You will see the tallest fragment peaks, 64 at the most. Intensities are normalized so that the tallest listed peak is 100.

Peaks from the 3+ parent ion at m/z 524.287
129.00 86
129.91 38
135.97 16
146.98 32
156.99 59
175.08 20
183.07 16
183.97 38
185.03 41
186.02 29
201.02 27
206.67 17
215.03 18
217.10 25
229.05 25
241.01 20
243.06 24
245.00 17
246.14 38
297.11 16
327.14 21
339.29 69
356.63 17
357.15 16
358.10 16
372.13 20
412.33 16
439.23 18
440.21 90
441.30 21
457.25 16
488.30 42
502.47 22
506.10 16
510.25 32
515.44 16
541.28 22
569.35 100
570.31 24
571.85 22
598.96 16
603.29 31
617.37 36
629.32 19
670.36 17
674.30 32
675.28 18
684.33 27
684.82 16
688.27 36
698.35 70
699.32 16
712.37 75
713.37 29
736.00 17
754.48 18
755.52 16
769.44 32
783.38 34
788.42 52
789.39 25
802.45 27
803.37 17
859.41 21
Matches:
1. VRALEE(me)ANADLEVK - 0.70
2. VRALEEANAD(me)LEVK - 0.10
Fragment ions for the leading candidate:
129.00 86 y(1)-H2O or b(2)²⁺
129.91 38 unassigned
135.97 16 unassigned
146.98 32 y(1)
156.99 59 unassigned
175.08 20 unassigned
183.07 16 unassigned
183.97 38 unassigned
185.03 41 unassigned
186.02 29 unassigned
201.02 27 unassigned
206.67 17 unassigned
215.03 18 unassigned
217.10 25 unassigned
229.05 25 unassigned
241.01 20 unassigned
243.06 24 unassigned
245.00 17 unassigned
246.14 38 y(2)
297.11 16 unassigned
327.14 21 b(3)
339.29 69 unassigned
356.63 17 b(6)²⁺
357.15 16 unassigned
358.10 16 unassigned
372.13 20 unassigned
412.33 16 unassigned
439.23 18 unassigned
440.21 90 b(4)
441.30 21 b(4) isotope
457.25 16 unassigned
488.30 42 y(4)
502.47 22 unassigned
506.10 16 unassigned
510.25 32 unassigned
515.44 16 unassigned
541.28 22 a(5)
569.35 100 b(5)
570.31 24 b(5) isotope
571.85 22 unassigned
598.96 16 b(11)²⁺
603.29 31 y(5)
617.37 36 unassigned
629.32 19 unassigned
670.36 17 unassigned
674.30 32 y(6)
675.28 18 y(6) isotope
684.33 27 a(6)
684.82 16 unassigned
688.27 36 unassigned
698.35 70 unassigned
699.32 16 unassigned
712.37 75 b(6)
713.37 29 b(6) isotope
736.00 17 unassigned
754.48 18 unassigned
755.52 16 unassigned
769.44 32 unassigned
783.38 34 b(7)
788.42 52 y(7)
789.39 25 y(7) isotope
802.45 27 unassigned
803.37 17 unassigned
859.41 21 y(8)

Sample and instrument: Sample: Homo sapiens. Enzyme used for proteolysis: trypsin. Fragments were measured at unit resolution, so match them within 0.5 m/z.